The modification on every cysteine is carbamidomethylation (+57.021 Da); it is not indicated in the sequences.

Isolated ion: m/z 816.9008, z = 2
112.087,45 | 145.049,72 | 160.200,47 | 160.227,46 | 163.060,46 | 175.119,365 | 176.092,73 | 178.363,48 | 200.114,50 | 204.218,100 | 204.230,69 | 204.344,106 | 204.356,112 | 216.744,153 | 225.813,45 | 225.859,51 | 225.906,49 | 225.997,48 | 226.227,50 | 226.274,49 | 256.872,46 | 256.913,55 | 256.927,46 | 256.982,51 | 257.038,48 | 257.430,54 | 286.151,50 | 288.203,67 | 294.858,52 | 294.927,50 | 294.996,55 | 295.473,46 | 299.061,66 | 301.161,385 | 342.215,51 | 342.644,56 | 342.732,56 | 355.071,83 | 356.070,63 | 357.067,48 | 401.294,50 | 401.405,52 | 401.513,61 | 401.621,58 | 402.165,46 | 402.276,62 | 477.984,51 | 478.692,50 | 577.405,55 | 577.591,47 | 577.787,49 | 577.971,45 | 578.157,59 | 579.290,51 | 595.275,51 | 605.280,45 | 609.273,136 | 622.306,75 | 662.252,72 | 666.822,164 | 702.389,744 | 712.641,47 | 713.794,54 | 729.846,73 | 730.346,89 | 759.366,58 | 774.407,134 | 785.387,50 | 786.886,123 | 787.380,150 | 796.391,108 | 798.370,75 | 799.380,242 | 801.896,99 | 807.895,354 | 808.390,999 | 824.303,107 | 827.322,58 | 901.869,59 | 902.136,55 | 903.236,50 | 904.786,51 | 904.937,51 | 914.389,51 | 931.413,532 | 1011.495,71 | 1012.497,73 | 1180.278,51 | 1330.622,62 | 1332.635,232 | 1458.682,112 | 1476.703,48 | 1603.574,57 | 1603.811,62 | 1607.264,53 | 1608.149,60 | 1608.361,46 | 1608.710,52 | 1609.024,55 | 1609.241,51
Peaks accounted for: 175.119 y1, 702.389 y7, 1011.495 y10, 1332.635 y13, 666.822 y13++, 301.161 b3, 622.306 b6, 759.366 b7, 931.413 b9, 609.273 b13++, 1330.622 b14, 1458.682 b15, 729.846 b15++, 286.151 y2-NH3, 605.280 b6-NH3, 798.370 b8-H2O, 914.389 b9-NH3, 807.895 parent-H2O++, 808.390 parent-NH3++, 112.087 imm. R-NH3, 730.346 b15++ 13C, 1012.497 y10 13C
Ranking:
- GSRPSHHGDASGAIQR: fairly high, 90%
Modifications: none | Formula: C65H105N27O23 | Theoretical neutral mass: 1631.7877 Da | Intensity explained: 49% | Organism: Phaffia rhodozyma | Measured neutral mass: 1631.787 Da | Residues the ladder does not order: G1-R3, P4-H6, G8-D9, A10-A13

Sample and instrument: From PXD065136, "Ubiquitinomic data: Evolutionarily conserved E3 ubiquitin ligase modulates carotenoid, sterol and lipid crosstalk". The sample was taken from Phaffia rhodozyma. Recorded for this sample: strain: CBS 6938; genotype: wild type; material: cells; time: 12 h culture; extract: K-ε-GG ubiquitin remnant peptide enrichment. Proteins were proteolysed with trypsin. How were the spectra acquired? On Q Exactive HF-X, using HCD.